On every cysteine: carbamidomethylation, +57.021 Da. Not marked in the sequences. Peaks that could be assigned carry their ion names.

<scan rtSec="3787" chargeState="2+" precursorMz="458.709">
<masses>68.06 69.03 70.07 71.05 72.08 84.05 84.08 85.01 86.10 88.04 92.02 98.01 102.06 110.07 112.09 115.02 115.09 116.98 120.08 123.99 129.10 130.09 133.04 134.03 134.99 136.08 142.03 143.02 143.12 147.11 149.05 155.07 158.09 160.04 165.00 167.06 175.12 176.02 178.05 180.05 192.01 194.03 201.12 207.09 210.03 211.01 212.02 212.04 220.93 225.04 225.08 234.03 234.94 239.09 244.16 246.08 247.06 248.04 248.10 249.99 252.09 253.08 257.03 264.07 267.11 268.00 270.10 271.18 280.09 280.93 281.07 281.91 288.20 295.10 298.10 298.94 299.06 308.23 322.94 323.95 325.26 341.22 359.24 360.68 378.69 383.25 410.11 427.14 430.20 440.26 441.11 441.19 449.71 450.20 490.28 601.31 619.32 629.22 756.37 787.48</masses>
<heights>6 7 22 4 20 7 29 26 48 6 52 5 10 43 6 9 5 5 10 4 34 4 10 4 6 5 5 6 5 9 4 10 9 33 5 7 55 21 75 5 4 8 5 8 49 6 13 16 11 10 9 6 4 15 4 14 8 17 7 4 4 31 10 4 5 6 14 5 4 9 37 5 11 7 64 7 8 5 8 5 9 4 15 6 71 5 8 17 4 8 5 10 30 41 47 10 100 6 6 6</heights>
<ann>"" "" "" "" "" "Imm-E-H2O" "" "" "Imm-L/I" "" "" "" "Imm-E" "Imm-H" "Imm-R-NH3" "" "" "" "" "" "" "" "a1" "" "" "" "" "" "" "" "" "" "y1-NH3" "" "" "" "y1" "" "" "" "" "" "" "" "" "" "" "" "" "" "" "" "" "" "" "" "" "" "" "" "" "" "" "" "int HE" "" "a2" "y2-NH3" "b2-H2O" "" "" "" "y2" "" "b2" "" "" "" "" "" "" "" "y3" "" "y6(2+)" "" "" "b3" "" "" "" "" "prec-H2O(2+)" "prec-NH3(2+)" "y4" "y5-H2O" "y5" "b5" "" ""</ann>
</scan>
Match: CHEMALR
How sure: 99%
Modifications: only the fixed ones; Formula: C36H61N13O11S2; Calculated monoisotopic mass: 915.4055 Da; Share of listed intensity explained: 42%; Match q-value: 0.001; Specificity: one end was not made by the enzyme; Stretches of unproven order: none

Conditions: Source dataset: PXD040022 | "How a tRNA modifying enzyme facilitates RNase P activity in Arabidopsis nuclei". Source species: Nicotiana benthamiana. Recorded for this sample: material: leaves; extract: immunoprecipitation. Proteins were cut into peptides with trypsin. Source instrument: Q Exactive.